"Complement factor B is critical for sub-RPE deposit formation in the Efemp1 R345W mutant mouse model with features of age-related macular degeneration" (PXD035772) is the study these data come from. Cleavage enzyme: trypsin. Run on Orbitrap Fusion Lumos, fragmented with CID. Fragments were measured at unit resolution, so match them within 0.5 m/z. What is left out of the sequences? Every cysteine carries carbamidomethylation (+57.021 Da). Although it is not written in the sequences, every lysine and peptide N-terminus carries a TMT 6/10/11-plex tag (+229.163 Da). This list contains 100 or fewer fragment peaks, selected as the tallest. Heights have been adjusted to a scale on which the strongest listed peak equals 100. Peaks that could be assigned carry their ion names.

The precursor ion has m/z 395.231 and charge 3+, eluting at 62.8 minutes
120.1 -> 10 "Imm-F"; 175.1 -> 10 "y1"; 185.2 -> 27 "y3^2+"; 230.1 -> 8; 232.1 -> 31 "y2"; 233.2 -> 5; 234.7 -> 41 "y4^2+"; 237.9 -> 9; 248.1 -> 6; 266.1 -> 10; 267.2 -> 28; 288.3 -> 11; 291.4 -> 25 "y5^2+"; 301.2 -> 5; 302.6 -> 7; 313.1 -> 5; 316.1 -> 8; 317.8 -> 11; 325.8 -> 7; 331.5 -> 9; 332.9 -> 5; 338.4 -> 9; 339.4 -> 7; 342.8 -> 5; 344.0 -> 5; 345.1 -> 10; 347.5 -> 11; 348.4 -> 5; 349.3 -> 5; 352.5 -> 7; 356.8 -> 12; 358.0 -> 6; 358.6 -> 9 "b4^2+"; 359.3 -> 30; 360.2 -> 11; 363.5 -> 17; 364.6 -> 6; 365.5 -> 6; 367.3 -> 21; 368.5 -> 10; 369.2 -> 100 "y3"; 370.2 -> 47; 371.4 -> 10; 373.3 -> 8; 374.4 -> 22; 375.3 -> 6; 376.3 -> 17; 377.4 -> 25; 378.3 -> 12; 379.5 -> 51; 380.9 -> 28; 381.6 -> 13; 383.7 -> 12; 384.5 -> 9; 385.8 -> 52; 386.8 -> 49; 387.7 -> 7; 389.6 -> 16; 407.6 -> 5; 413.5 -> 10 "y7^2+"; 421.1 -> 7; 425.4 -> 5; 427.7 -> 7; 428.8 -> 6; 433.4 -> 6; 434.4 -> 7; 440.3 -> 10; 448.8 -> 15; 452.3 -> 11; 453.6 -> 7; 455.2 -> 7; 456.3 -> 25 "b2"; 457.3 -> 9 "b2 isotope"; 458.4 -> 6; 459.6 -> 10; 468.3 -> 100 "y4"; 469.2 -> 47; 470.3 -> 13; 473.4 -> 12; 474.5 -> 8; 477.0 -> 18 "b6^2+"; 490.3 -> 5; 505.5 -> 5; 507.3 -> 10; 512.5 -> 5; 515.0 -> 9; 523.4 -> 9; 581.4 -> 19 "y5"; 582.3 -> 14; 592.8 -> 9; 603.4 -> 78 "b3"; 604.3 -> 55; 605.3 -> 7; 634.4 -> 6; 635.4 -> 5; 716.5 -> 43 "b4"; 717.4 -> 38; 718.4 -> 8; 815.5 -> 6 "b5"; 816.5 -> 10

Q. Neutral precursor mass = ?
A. It is 1182.671 Da, since (m/z − 1.00728) × 3 gives that value.

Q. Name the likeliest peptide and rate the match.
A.
  EPFIVHGR: very high

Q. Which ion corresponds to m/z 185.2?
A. The m/z 185.2 peak is y3^2+, meaning the last 3 residues (HGR), charge 2+.

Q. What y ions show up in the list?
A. y1, y2, y3, y4, y5 and y7.

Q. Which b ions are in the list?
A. b2, b3, b4, b5 and b6.

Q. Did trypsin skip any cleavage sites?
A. No site was missed.